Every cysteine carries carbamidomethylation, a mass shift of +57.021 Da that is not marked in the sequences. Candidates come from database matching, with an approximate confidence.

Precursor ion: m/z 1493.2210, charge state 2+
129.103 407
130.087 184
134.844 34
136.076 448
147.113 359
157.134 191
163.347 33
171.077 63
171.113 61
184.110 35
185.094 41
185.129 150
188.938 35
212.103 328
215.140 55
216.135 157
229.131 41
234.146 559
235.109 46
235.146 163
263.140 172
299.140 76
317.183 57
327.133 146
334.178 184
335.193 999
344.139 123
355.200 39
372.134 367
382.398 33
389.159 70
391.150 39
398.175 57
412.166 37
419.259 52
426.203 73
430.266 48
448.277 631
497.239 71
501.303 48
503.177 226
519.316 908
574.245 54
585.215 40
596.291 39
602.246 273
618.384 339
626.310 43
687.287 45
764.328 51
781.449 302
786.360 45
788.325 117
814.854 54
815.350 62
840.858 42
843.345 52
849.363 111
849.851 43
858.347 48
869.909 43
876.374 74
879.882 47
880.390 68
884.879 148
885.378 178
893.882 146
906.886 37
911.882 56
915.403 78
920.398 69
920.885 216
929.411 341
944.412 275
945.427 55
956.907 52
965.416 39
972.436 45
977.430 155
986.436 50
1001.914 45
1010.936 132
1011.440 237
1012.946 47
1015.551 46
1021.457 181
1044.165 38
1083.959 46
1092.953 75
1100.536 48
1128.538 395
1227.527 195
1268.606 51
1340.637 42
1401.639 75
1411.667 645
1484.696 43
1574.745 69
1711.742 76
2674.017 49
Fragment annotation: 129.103 y1-H2O | 130.087 y1-NH3 | 136.076 imm(Y) | 147.113 y1 | 157.134 a2 | 171.113 VA internal | 184.110 PN-CO internal | 185.129 b2 | 212.103 PN internal | 215.140 LT internal | 216.135 y2-H2O | 234.146 y2 | 235.109 AY internal | 235.146 YV-CO internal | 263.140 YV internal | 299.140 YY-CO internal | 317.183 y3-H2O | 327.133 YY internal | 334.178 YVA internal | 335.193 y3 | 372.134 PNC internal | 391.150 CMV internal | 426.203 YYV internal | 430.266 y4-H2O | 448.277 y4 | 497.239 AYYV internal | 501.303 y5-H2O | 503.177 PNCM internal | 519.316 y5 | 602.246 PNCMV internal | 618.384 y6 | 687.287 b6 | 781.449 y7 | 786.360 b7 | 788.325 PNCMVW internal | 972.436 b8 | 977.430 b18-NH3 2+ | 1012.946 b19-NH3 2+ | 1015.551 y9 | 1021.457 b19 2+ | 1100.536 y20 2+ | 1128.538 b9 | 1411.667 b12 | 1484.696 prec-NH3 2+ | 1574.745 y15 | 1711.742 b15
Interpretation: ALPNCMVWRPADGNETSAAYYVALTSK
Probability correct: 0.99
Alternatives: none
Mods: only the fixed ones | Monoisotopic mass: 2984.4161 Da | Cleavages seen: 16 of 26 | Observed mass: 2984.427 Da

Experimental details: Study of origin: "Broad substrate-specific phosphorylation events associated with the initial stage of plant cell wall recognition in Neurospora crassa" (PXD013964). In terms of species, the sample is from Neurospora crassa. Experimental condition: strain: FGSC 2489; genotype: wild type; medium: Vogel's salts, pre-grown on 2% sucrose; treatment: D-xylose; dose: 2 mM; time: 2 minute. For digestion, trypsin was used. Source instrument: Q Exactive.